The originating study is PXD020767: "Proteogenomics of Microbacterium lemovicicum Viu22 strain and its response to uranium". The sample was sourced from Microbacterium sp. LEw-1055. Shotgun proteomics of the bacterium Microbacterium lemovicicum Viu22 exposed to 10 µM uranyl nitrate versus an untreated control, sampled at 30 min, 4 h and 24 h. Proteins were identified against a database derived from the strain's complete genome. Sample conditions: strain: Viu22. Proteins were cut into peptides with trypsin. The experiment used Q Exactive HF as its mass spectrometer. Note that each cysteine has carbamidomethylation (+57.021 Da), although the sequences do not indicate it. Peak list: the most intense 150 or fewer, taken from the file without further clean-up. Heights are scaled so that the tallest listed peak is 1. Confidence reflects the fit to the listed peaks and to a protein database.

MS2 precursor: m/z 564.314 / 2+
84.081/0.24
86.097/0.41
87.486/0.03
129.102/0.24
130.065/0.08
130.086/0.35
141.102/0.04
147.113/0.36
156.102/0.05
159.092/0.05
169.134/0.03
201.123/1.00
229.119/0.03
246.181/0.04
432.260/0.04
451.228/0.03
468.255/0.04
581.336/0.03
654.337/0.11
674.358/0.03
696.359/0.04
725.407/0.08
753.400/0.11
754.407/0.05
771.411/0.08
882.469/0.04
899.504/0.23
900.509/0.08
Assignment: DIPVRDWVK
Probability correct: 99%
Other possibilities: -
PTMs: none; Formula: C52H82N14O14; Calculated monoisotopic mass: 1126.6135 Da; Matched intensity: 89%; Bond coverage: 5 of 8; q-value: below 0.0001; Residues the ladder does not order: D1-I2, P3-R5
Annotated peaks: 147.113 is y1, 246.181 is y2, 432.260 is y3, 899.504 is y7, 229.119 is b2, 581.336 is b5, 696.359 is b6, 129.102 is y1-H2O, 130.086 is y1-NH3, 882.469 is y7-NH3, 201.123 is a2, 468.255 is internal PVRD, 654.337 is internal PVRDW, 753.400 is internal PVRDWV, 84.081 is immonium K-NH3, 86.097 is immonium L/I, 159.092 is immonium W, 754.407 is internal PVRDWV isotope, 900.509 is y7 isotope